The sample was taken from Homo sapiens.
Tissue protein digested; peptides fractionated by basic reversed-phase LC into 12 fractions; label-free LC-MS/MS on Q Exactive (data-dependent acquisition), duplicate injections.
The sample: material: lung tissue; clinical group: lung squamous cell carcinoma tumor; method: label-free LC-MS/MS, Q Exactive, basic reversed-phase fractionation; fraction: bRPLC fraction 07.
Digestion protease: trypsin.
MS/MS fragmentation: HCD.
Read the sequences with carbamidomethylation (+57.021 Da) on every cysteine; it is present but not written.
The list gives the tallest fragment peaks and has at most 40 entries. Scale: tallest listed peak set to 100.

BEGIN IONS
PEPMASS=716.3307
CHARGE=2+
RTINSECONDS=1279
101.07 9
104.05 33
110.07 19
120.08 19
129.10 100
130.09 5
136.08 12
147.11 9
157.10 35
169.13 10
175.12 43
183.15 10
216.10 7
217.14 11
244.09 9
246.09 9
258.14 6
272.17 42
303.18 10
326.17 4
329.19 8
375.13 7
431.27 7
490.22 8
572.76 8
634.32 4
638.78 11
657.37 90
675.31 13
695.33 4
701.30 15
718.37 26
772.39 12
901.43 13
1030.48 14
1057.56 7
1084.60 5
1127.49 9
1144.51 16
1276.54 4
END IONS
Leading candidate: (carb)-IMNEEDPEKQR (firm, 99%)
PTMs: carbamylation on the N-terminus
Elemental formula: C57H94N18O23S
Mass error: +0.6 ppm
Share of listed intensity explained: 65%
Cleavages seen: 9 of 10
Source protein: PAT complex subunit CCDC47 (CCDC47, Q96A33)
Residues: 444-454
Species: Homo sapiens
Order taken from the database: P7-E8
Marked peaks: 175.12 = y1, 303.18 = y2, 431.27 = y3, 657.37 = y5, 329.19 = y5²⁺, 772.39 = y6, 901.43 = y7, 1030.48 = y8, 1144.51 = y9, 572.76 = y9²⁺, 157.10 = b1, 1127.49 = y9-NH3, 129.10 = a1, 216.10 = internal NE-CO, 244.09 = internal NE, 246.09 = internal MN, 258.14 = internal EK, 375.13 = internal MNE, 101.07 = imm. Q, 104.05 = imm. M